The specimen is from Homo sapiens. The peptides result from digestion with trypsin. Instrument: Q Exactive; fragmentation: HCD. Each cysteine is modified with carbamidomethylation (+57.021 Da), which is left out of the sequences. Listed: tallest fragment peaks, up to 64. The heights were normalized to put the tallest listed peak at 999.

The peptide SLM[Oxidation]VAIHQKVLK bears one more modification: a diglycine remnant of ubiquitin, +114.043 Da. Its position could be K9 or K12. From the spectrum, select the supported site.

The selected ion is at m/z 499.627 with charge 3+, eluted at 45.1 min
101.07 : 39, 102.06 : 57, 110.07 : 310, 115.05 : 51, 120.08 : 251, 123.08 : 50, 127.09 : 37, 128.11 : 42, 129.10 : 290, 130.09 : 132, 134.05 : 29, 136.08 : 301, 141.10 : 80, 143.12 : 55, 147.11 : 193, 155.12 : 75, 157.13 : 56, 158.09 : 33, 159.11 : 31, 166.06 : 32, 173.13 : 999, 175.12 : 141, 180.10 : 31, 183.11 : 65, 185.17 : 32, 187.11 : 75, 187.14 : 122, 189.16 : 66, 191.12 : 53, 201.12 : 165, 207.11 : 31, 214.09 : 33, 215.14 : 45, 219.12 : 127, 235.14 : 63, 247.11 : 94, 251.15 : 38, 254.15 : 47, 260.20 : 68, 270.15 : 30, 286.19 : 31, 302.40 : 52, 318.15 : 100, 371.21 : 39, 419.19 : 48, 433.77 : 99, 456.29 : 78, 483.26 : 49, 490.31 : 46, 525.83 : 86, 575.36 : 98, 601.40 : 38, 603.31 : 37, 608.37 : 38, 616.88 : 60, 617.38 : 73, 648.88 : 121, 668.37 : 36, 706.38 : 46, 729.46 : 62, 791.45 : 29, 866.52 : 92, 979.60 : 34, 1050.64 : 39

The answer is K9, corresponding to SLM[Oxidation]VAIHQK[GG]VLK. Placement on K9 fits y1 at 147.11 and y2 at 260.20; placement on K12 does not.

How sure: 99%
Annotated peaks: 101.07 [Q immonium] | 110.07 [H immonium] | 129.10 [y1-H2O] | 130.09 [y1-NH3] | 147.11 [y1] | 173.13 [a2] | 183.11 [b2-H2O] | 201.12 [b2] | 219.12 [int. M[Oxidation]V-CO] | 247.11 [int. M[Oxidation]V] | 251.15 [int. IH] | 260.20 [y2] | 318.15 [int. M[Oxidation]VA] | 371.21 [int. QK[GG]] | 433.77 [y6++] | 490.31 [y7++] | 525.83 [y8++] | 575.36 [y9++] | 601.40 [y4] | 616.88 [y10-CH4SO++] | 617.38 [y10-CH4SO++ 13C] | 648.88 [y10++] | 729.46 [y5] | 866.52 [y6] | 979.60 [y7] | 1050.64 [y8]